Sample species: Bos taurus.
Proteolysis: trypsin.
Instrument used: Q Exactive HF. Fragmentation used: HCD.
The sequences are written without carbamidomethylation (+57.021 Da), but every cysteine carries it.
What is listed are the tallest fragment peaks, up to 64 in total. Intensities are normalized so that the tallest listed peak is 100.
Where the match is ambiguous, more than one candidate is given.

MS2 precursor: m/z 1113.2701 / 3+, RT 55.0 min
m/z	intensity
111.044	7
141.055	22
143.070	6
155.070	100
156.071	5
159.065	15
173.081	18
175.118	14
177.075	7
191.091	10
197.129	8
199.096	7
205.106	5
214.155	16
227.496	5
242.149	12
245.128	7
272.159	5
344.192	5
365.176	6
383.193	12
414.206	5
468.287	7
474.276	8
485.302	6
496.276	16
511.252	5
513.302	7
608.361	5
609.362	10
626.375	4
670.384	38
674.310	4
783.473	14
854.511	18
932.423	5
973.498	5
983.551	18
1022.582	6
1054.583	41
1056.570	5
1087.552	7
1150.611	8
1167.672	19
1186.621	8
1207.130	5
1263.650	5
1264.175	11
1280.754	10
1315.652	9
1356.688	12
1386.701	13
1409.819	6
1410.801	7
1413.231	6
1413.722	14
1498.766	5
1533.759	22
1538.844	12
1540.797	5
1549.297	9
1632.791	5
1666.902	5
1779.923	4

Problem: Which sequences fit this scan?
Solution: QLTGLLWNLSSTDELKEELIAEALPVLADR - confident

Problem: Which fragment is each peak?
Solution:
175.118 y1
197.129 internal PV
214.155 a2
242.149 b2
272.159 internal LTG
383.193 b4-17
474.276 y4
496.276 b5-17
513.302 b5
609.362 b6-17
626.375 b6
670.384 y6
783.473 y7
854.511 y8
983.551 y9
1022.582 b9-17
1054.583 y10
1167.672 y11
1263.650 y23^2
1280.754 y12
1356.688 y24^2
1409.819 y13
1413.231 y25^2
1413.722 y25^2 isotope
1538.844 y14

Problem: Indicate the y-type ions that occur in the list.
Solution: y1, y4, y6, y7, y8, y9, y10, y11, y12, y13, y14, y23, y24 and y25.

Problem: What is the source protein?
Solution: Plakophilin-1 (PKP1, Q28161), residues 350 to 379.